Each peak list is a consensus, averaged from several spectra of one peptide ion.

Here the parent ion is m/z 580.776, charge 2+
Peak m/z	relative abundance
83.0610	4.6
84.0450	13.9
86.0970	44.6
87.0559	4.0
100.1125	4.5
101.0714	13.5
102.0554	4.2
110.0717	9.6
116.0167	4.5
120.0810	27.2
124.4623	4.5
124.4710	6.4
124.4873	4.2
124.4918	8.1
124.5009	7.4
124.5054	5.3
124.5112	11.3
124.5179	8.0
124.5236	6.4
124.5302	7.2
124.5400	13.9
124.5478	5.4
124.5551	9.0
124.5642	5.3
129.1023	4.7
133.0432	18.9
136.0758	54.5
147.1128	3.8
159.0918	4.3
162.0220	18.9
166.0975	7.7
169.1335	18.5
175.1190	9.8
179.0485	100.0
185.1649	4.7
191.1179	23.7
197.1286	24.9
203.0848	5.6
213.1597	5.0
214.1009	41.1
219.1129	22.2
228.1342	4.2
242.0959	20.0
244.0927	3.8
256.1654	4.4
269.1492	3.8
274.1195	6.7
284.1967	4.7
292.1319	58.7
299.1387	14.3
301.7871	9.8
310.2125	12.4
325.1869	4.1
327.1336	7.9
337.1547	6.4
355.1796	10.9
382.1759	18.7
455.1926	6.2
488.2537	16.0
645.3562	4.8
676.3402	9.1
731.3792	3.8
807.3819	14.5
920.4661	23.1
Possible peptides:
1. AFYYQPVLC(cam) [99%]
Molecular formula: C56H77N11O14S
Monoisotopic mass: 1159.5372 Da
Share of listed intensity explained: 59%
Protein's organism: Escherichia coli
Ion assignments: 179.05: y1, 292.13: y2, 136.08: Imm-Y, 86.10: Imm-L/I, 120.08: Imm-F, 197.13: internal-PV, 191.12: a2, 219.11: b2, 133.04: Imm-C(cam), 382.18: b3, 169.13: internal-PV-28, 488.25: y4, 299.14: internal-YY-28, 84.05: Imm-Q-17, 101.07: Imm-Q, 310.21: internal-PVL, 327.13: internal-YY, 274.12: y2-18, 455.19: internal-YYQ, 213.16: internal-VL, 185.16: internal-VL-28, 325.19: internal-QPV

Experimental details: organism=Escherichia coli. The technique used to fragment the peptides was HCD.